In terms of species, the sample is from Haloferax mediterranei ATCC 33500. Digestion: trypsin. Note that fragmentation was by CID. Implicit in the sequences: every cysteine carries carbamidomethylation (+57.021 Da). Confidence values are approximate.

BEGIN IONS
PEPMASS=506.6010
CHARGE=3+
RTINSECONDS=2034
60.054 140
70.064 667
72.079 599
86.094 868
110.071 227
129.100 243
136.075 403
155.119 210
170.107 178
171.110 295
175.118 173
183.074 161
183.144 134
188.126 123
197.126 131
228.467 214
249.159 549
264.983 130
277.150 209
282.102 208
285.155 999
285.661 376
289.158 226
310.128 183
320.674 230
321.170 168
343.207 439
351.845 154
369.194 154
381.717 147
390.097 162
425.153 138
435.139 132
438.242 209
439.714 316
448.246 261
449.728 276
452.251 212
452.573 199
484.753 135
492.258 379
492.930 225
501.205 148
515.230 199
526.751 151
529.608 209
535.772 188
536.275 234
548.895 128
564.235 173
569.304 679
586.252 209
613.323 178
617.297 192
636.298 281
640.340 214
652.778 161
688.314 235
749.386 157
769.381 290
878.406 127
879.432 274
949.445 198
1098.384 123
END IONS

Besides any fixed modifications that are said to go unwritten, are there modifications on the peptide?
No, none to report.

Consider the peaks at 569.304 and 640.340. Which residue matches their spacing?
The observed gap, 71.036, agrees with the residue mass of alanine (A), 71.037.

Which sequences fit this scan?
KTYNELEAPEPAR (confidence 0.90)

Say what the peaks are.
{"285.155": "y5++", "86.094": "imm(L/I)", "569.304": "y5+", "70.064": "imm(P)", "343.207": "y3+", "136.075": "imm(Y)", "439.714": "b7++", "769.381": "y7+", "636.298": "b5+", "320.674": "y6++", "640.340": "y6+", "949.445": "b8+", "175.118": "y1+", "749.386": "b6+"}

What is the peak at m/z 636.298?
The identity of the m/z 636.298 peak is b5+: the first 5 residues (KTYNE), charge 1+.

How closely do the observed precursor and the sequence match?
Compared with the calculated m/z (506.5913), the error amounts to +19.1 ppm.